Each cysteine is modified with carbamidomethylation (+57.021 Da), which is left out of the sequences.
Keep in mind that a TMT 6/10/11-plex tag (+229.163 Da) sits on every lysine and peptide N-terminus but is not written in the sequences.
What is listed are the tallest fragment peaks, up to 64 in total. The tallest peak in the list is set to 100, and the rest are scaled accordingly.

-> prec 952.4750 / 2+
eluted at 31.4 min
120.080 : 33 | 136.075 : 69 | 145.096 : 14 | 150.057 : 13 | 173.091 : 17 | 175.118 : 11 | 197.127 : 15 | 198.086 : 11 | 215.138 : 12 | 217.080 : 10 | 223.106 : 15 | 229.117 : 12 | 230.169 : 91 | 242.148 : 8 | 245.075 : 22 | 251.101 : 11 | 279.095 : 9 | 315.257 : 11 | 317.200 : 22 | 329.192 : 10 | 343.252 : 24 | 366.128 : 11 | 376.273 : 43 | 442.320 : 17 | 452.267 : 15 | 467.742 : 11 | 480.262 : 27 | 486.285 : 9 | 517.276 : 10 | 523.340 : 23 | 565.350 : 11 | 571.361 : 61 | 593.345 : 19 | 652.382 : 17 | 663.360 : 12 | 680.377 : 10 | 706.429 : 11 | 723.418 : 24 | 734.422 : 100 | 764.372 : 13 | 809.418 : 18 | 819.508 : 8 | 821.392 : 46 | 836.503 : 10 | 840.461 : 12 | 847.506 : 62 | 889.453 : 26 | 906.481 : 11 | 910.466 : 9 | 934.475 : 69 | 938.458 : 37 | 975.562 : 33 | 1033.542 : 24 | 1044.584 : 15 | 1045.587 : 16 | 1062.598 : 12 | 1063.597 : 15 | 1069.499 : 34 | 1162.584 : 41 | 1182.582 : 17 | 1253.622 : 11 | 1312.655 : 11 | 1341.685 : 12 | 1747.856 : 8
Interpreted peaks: 136.08 (Y immonium), 150.06 (y1), 230.17 (intact tag), 315.26 (a1), 343.25 (b1), 366.13 (internal SYD), 442.32 (b2), 571.36 (b3), 706.43 (a4), 734.42 (b4), 819.51 (a5), 847.51 (b5), 975.56 (b6), 1044.58 (b7-H2O), 1045.59 (b7-H2O isotope), 1062.60 (b7), 1063.60 (b7 isotope)
Potential peptides:
#1 IVEYLQSYDEITAM (0.99)
Modified residues: only the fixed ones | Molecular formula: C83[13C]4H135N16[15N]O28S | Theoretical neutral mass: 1902.9488 Da | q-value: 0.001 | Observed mass: 1902.935 Da | Cleavage: one end was not made by the enzyme

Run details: Digestion of the proteins employed trypsin. Fragmentation method: HCD.